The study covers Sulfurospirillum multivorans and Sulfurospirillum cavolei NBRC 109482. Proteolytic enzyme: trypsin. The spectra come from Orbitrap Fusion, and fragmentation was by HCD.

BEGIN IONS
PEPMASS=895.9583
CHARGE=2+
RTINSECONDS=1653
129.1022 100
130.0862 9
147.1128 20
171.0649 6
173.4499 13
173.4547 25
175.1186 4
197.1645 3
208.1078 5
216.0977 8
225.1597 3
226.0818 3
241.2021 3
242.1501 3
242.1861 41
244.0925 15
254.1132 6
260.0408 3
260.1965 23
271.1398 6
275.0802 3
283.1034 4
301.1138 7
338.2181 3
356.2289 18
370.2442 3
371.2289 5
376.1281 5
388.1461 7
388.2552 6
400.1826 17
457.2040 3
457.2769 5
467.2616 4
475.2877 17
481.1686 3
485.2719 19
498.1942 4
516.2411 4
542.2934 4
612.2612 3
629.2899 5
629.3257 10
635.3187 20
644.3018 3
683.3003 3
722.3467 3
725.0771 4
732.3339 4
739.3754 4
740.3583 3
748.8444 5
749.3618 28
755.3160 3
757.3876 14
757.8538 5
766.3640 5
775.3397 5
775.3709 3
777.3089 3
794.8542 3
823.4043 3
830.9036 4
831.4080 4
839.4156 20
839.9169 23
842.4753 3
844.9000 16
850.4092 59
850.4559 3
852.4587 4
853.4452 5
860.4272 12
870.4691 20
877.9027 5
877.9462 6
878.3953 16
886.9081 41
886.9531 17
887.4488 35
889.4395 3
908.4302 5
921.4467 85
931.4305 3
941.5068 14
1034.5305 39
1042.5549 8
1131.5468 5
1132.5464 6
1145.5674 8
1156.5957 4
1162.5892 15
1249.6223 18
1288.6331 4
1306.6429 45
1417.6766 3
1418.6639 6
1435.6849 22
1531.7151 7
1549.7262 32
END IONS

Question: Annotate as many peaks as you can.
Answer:
m/z 147.11: y1 +K
m/z 260.20: y2 +L
m/z 388.26: y3 +Q
m/z 475.29: y4 +S
m/z 635.32: y5 +C[+57.0215]
m/z 749.36: y6 +N
m/z 850.41: y7 +T
m/z 921.45: y8 +A
m/z 1034.53: y9 +L
m/z 1162.59: y10 +Q
m/z 1249.62: y11 +S
m/z 1306.64: y12 +G
m/z 1435.68: y13 +E
m/z 1549.73: y14 +N
m/z 775.37: y14++
m/z 839.42: y15++ +K
m/z 242.19: b2 +LK
m/z 356.23: b3 +N
m/z 485.27: b4 +E
m/z 542.29: b5 +G
m/z 629.33: b6 +S
m/z 757.39: b7 +Q
m/z 870.47: b8 +L
m/z 941.51: b9 +A
m/z 1042.55: b10 +T
m/z 1156.60: b11 +N
m/z 1531.72: b14 +C[+57.0215]SQ
m/z 766.36: b14++
m/z 129.10: y1-H2O
m/z 130.09: y1-NH3
m/z 370.24: y3-H2O
m/z 371.23: y3-NH3
m/z 457.28: y4-H2O
m/z 732.33: y6-NH3
m/z 1145.57: y10-NH3
m/z 1288.63: y12-H2O
m/z 1417.68: y13-H2O
m/z 1418.66: y13-NH3
m/z 830.90: y15-NH3++
m/z 225.16: b2-NH3
m/z 338.22: b3-H2O
m/z 467.26: b4-H2O
m/z 739.38: b7-H2O
m/z 740.36: b7-NH3
m/z 852.46: b8-H2O
m/z 853.45: b8-NH3
m/z 757.85: b14-NH3++
m/z 842.48: a8
m/z 886.95: prec-H2O++
m/z 887.45: prec-NH3++
m/z 216.10: int. SQ
m/z 226.08: int. NE-H2O
m/z 242.15: int. QL
m/z 244.09: int. NE
m/z 275.08: int. NC[+57.0215]
m/z 283.10: int. NEG-H2O
m/z 301.11: int. NEG
m/z 376.13: int. TNC[+57.0215]
m/z 388.15: int. NEGS
m/z 831.41: y15-NH3++ M+1
m/z 839.92: y15++ M+1

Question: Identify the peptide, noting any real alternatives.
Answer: LKNEGSQLATNC[+57.0215]SQLK
Estimated confidence: 99%
Other contenders: nothing close